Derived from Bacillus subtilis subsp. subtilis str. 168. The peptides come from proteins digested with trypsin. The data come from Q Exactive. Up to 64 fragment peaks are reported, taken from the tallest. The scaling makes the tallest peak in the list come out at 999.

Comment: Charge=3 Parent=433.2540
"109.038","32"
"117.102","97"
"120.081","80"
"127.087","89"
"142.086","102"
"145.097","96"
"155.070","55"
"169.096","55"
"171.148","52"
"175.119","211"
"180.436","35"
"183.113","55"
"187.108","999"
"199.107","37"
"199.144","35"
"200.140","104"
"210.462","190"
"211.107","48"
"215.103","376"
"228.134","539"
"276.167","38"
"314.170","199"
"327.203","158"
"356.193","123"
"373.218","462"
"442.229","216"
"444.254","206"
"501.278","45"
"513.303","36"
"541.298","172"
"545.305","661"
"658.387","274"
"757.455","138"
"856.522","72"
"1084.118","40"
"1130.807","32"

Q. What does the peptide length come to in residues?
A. 12 amino acid residues.

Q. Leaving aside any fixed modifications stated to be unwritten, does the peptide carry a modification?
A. No reportable modification.

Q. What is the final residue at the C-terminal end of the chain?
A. Residue: arginine (R).

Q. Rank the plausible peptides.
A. {"DVVQVVITAPTR": "99%"}

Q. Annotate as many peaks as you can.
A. 175.12 [y1+], 276.17 [y2+], 373.22 [y3+], 444.25 [y4+], 545.31 [y5+], 658.39 [y6+], 757.46 [y7+], 856.52 [y8+], 215.10 [b2+], 314.17 [b3+], 442.23 [b4+], 541.30 [b5+], 356.19 [y3-NH3+], 187.11 [a2+], 513.30 [a5+], 169.10 [internal-AP], 171.15 [internal-VV-CO], 199.11 [internal-PT], 199.14 [internal-VV], 200.14 [internal-VQ-CO], 228.13 [internal-VQ], 327.20 [internal-VVQ]

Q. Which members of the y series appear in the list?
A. y1, y2, y3, y4, y5, y6, y7 and y8.

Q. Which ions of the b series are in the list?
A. b2, b3, b4 and b5.

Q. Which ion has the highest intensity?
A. The identity of the m/z 187.108 peak is a2+: the first 2 residues (DV), charge 1+, minus CO.

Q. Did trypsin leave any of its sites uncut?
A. No, none.